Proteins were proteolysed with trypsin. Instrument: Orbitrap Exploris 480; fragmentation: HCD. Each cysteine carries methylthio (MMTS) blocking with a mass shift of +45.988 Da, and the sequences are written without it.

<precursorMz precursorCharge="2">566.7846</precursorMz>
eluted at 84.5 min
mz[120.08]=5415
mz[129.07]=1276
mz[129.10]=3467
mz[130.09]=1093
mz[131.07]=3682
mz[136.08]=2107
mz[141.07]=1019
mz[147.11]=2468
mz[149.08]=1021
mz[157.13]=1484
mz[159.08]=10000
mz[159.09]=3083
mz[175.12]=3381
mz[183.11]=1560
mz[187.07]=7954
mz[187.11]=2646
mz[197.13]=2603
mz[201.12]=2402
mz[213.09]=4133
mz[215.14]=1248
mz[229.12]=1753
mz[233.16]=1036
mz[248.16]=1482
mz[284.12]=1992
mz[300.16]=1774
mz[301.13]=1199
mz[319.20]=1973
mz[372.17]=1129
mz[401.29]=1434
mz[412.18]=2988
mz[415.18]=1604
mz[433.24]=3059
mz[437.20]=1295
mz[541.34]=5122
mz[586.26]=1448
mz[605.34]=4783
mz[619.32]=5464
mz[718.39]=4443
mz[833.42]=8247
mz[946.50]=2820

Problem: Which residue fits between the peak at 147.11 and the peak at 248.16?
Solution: The spacing of 101.05 matches threonine (T), whose residue mass is 101.05.

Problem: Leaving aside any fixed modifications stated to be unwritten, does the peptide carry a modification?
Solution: The answer is no.

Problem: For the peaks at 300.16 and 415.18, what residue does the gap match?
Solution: Between the peaks lies a gap of 115.02, matching aspartate (D), for which the residue mass is 115.03.

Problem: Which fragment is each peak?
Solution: 147.11 y1; 248.16 y2; 319.20 y3; 433.24 y4; 619.32 y5; 718.39 y6; 833.42 y7; 946.50 y8; 187.07 b2; 300.16 b3; 415.18 b4; 129.10 y1-18; 130.09 y1-17; 159.08 a2; 201.12 int. LD-28; 229.12 int. LD; 301.13 int. WN; 372.17 int. WNA; 159.09 W immonium

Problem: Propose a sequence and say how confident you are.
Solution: DALDVWNATK - near certain